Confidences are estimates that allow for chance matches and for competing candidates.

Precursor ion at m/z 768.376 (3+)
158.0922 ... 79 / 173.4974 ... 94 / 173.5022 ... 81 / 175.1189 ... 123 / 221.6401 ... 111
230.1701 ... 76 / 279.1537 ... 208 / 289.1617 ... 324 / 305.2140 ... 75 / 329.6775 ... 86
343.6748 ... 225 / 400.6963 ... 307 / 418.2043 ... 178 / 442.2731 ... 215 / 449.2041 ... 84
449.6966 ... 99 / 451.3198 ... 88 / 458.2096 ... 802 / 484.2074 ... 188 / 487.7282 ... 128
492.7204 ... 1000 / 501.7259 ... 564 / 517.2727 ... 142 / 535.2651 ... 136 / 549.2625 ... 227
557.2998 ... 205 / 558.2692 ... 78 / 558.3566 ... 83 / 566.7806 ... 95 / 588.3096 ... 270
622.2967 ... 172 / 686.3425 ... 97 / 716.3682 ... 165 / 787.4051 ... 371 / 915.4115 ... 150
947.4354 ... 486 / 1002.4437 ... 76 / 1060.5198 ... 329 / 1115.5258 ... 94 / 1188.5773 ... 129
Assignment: (+304.21)-HDENDSLQLC(+57.02)AQAVEGGR
Match confidence: 90%
Mods: a TMTpro tag on the N-terminus and carbamidomethylation on C10 | Molecular formula: C87[13C]7H152N28[15N]2O35S | Theoretical neutral mass: 2302.0933 Da | Backbone bonds with an ion: 16 of 17 | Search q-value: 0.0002 | Source protein: E3 ubiquitin-protein ligase Praja-2 (Pja2, Q63364) | Protein positions: 174-191 | Organism: Rattus norvegicus | Observed mass: 2302.106 Da | Order not fixed by the main ion series: none
Marked peaks:
b6-H2O^2	492.72
b5^2	458.21
b6^2	501.73
y9	947.44
y8	787.41
y10	1060.52
y3	289.16
b4^2	400.70
y6	588.31
b7-H2O^2	549.26
b3^2	343.67
b1	442.27
b2^2	279.15
b2	557.30
y4	418.20
b8^2	622.30
y7	716.37
b5	915.41
y5	517.27
y11	1188.58
y1	175.12
b1^2	221.64
b5-NH3^2	449.70
b3	686.34
b7	1115.53
b5-H2O^2	449.20
y1-NH3	158.09
b7^2	558.27
b6	1002.44
cleaved tag	305.21

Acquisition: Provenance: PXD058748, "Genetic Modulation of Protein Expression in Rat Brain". The sample under study is from Rattus norvegicus. Conditions of this sample: material: whole brain. Protein digestion was performed with trypsin. MS2 spectra: HCD, acquired on Orbitrap Fusion.